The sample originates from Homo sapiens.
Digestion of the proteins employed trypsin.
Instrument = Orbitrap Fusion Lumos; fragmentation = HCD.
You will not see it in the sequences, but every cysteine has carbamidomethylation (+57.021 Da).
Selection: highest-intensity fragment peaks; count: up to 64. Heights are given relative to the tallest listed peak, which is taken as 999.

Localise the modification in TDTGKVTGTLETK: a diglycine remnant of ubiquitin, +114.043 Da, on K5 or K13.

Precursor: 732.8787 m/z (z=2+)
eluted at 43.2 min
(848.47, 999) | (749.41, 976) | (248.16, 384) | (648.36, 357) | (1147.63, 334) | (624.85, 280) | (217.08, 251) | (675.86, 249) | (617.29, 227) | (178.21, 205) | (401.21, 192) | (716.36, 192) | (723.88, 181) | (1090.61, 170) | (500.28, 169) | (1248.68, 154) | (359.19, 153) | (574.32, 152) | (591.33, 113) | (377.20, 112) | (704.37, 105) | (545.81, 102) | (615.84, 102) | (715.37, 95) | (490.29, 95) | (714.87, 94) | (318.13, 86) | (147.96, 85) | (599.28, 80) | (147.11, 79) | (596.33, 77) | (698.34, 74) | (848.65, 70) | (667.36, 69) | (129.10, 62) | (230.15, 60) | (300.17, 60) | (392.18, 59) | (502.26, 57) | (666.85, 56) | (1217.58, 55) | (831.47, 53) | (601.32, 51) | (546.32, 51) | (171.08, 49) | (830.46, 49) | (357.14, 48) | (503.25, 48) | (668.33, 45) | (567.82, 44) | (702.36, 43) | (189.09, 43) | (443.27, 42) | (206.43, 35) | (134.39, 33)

K5 is the modified position, so the peptide reads TDTGK[GG]VTGTLETK. Supporting ion data: y2 at 248.16, y7 at 749.41 and y8 at 848.47. Fit: K5, not K13.

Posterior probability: 99%
Ions assigned: {"y1": 147.11, "y2": 248.16, "y3": 377.20, "y4": 490.29, "y5": 591.33, "y6": 648.36, "y7": 749.41, "y8": 848.47, "y9": 1090.61, "y9^2+": 545.81, "y10": 1147.63, "y10^2+": 574.32, "y11": 1248.68, "y11^2+": 624.85, "b2": 217.08, "b3": 318.13, "b5": 617.29, "b6": 716.36, "y1-H2O": 129.10, "y2-H2O": 230.15, "y3-H2O": 359.19, "y8-H2O": 830.46, "y11-H2O^2+": 615.84, "b4-H2O": 357.14, "b5-H2O": 599.28, "b6-H2O": 698.34, "a2": 189.09, "precursor-H2O^2+": 723.88, "internal-GK[GG]": 300.17, "internal-TGK[GG]": 401.21, "internal-TGK[GG]V": 500.28}